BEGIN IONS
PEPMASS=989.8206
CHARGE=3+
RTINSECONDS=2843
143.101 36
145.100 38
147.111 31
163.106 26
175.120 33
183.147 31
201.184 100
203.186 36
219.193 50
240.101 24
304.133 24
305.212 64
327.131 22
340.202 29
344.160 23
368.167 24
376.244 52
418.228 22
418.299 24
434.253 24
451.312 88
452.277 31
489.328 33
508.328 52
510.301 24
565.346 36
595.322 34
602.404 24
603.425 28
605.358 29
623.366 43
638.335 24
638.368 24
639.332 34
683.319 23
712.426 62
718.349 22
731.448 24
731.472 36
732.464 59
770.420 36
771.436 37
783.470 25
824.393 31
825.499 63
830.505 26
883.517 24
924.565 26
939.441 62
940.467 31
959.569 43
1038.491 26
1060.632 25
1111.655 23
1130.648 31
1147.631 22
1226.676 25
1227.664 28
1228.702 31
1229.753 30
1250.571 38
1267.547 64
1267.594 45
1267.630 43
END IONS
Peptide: [iTRAQ8plex]-FGEWDVNDPASAEGYTVIFNK[iTRAQ8plex]
Posterior probability: 90%
Modifications: an iTRAQ 8-plex tag on the N-terminus and an iTRAQ 8-plex tag on K21
Calculated mass: 2966.4912 Da
Precursor mass error: -17.2 ppm
Source protein: RIN4 pathogenic type III effector avirulence factor Avr cleavage site domain-containing protein (Ahy_A07g031143, A0A444YFK1)
Protein's organism: Arachis hypogaea
Measured neutral mass: 2966.440 Da
Residues whose order the peaks leave open: G2-E3, W4-D5, N7-D8, P9-E13, G14-T16
Assignments:
m/z 451.312: y1
m/z 452.277: b1
m/z 565.346: y2
m/z 623.366: y8 2+
m/z 638.335: b3
m/z 712.426: y3
m/z 825.499: y4
m/z 924.565: y5
m/z 939.441: b5
m/z 1038.491: b6
m/z 1228.702: y8-NH3
m/z 1250.571: b8-NH3
m/z 1267.594: b8

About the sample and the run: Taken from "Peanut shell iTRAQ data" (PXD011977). Source species: Arachis hypogaea. Sample details: run type: fraction series; material: shell; extract: high-pH reversed-phase peptide fraction; itraq channels: mixed treatment conditions. Proteolysis: trypsin. The mass spectrometer was TripleTOF 5600.